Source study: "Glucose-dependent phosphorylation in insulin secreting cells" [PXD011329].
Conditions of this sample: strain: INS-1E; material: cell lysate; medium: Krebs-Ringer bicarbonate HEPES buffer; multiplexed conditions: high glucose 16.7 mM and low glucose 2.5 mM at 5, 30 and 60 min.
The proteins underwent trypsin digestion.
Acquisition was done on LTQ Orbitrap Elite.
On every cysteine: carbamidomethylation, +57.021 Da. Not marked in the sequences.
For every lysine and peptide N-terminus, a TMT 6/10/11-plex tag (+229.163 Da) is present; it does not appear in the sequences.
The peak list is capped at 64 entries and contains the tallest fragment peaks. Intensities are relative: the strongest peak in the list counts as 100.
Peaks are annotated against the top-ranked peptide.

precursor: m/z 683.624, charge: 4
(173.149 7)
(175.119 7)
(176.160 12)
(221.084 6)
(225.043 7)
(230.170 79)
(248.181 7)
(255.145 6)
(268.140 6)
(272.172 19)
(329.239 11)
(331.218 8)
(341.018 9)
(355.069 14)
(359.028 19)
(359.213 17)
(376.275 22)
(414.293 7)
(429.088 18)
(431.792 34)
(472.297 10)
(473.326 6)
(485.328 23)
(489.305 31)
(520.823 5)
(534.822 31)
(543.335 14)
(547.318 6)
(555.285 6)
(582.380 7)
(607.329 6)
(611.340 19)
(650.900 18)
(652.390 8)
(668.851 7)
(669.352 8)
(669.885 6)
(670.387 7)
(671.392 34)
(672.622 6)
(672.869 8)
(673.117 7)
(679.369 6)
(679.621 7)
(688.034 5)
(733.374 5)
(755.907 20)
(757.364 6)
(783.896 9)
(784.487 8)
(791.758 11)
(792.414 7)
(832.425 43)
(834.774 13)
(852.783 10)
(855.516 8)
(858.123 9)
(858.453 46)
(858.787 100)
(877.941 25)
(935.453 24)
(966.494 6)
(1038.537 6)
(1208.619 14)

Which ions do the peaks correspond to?
376.275 is y1, 431.792 is y3++, 489.305 is y4++, 611.340 is y6++, 668.851 is y7++, 733.374 is y8++, 783.896 is y9++, 832.425 is y10++, 555.285 is y10+++, 791.758 is y17+++, 359.213 is b1, 472.297 is b2, 543.335 is b3, 671.392 is b4, 855.516 is b6, 534.822 is b8++, 755.907 is b12++, 877.941 is b14++, 935.453 is b15++, 331.218 is a1, 679.369 is precursor-NH3++++, 230.170 is tag ion, 669.352 is y7++ isotope, 679.621 is precursor-NH3++++ isotope

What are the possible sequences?
ELAQIAGRPTEDEDDKEK
Posterior probability: 99%
Not ruled out: none in contention

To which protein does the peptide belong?
Protein phosphatase 1G (Ppm1g, F1LNI5), residues 113 to 130.

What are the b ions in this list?
b1, b2, b3, b4, b6, b8, b12, b14 and b15.

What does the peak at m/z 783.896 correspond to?
The identity of the m/z 783.896 peak is y9++: the last 9 residues (TEDEDDKEK), charge 2+.